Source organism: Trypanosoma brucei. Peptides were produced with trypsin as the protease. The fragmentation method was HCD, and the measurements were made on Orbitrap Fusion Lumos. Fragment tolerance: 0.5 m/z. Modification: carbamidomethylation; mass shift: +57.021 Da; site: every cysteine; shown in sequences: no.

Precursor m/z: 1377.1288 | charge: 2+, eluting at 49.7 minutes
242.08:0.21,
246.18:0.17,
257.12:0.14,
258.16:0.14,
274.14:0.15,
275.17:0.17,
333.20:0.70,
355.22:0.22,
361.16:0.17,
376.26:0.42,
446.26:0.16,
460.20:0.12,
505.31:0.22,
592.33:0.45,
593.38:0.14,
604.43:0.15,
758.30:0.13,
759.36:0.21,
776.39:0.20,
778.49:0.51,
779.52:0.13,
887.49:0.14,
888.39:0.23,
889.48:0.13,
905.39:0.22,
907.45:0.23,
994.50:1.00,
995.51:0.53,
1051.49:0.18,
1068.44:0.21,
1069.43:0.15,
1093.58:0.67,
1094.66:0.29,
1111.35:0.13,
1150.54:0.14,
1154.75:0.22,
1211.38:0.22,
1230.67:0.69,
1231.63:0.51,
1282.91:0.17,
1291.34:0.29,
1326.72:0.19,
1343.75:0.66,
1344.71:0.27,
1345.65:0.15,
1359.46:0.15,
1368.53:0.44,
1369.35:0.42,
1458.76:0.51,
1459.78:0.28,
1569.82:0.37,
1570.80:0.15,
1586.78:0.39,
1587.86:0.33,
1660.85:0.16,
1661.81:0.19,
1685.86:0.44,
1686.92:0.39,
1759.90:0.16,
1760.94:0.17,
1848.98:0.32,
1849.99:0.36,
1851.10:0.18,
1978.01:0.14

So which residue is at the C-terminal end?
Lysine (K)

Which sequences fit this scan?
TACLSNEEYVQDLHVSEWSETQK
ID confidence: very strong, 99%

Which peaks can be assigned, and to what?
y2 275.17, b3 333.20, y3 376.26, b4 446.26, y4 505.31, y5 592.33, y5 isotope 593.38, b7-H2O 758.30, b7-NH3 759.36, b7 776.39, y6 778.49, y6 isotope 779.52, b8-H2O 887.49, b8-NH3 888.39, b8 905.39, y7 907.45, y8 994.50, y8 isotope 995.51, b9-NH3 1051.49, b9 1068.44, b9 isotope 1069.43, y9 1093.58, y9 isotope 1094.66, y18²⁺ 1111.35, b10-NH3 1150.54, y19²⁺ 1154.75, y20²⁺ 1211.38, y10 1230.67, y10 isotope 1231.63, y21²⁺ 1291.34, y11-NH3 or y22²⁺ 1326.72, y11 1343.75, y11 isotope 1344.71, p-H2O²⁺ 1368.53, y12 1458.76, y12 isotope 1459.78, y13-NH3 1569.82, y13-NH3 isotope 1570.80, y13 1586.78, y13 isotope 1587.86, b14 1660.85, b14 isotope 1661.81, y14 1685.86, y14 isotope 1686.92, b15 1759.90, b15 isotope 1760.94, y15 1848.98, y15 isotope 1849.99, y16 1978.01

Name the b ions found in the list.
b3, b4, b7, b8, b9, b14 and b15.